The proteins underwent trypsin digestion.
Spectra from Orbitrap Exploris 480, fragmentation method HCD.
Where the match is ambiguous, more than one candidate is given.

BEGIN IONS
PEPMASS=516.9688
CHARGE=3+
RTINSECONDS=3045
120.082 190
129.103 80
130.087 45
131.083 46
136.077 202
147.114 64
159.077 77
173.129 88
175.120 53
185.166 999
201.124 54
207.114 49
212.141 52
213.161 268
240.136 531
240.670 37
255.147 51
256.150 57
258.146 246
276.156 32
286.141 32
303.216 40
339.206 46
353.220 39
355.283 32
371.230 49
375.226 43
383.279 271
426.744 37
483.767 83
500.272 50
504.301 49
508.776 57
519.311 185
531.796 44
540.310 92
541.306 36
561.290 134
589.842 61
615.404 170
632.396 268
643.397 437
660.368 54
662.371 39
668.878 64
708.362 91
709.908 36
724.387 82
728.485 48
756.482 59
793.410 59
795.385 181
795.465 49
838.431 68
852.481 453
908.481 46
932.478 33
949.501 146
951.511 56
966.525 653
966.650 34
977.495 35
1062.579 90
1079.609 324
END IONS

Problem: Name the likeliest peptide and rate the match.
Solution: LVGTVLNGYLCLRK
Chance of being right: 0.99

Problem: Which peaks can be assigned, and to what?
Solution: [(129.10, "y1-H2O+"), (130.09, "y1-NH3+"), (131.08, "int(GT-CO)"), (136.08, "imm Y"), (147.11, "y1+"), (159.08, "int(GT)"), (173.13, "int(TV-CO)"), (185.17, "a2+"), (201.12, "int(TV)"), (213.16, "b2+"), (240.14, "int(VGT-H2O)"), (258.15, "int(VGT)"), (303.22, "y2+"), (353.22, "b4-H2O+"), (371.23, "b4+"), (426.74, "y7++"), (483.77, "y8++"), (519.31, "y4+"), (531.80, "y9-NH3++"), (540.31, "y9++"), (589.84, "y10++"), (632.40, "y5+"), (660.37, "y12-NH3++"), (668.88, "y12++"), (795.47, "y6+"), (852.48, "y7+"), (949.50, "y8-NH3+"), (966.53, "y8+"), (1062.58, "y9-NH3+"), (1079.61, "y9+")]

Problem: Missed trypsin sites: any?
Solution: Total missed: 1 (after R13).

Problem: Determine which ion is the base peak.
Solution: That's a2+ at m/z 185.166, in other words the first 2 residues (LV), charge 1+, minus CO.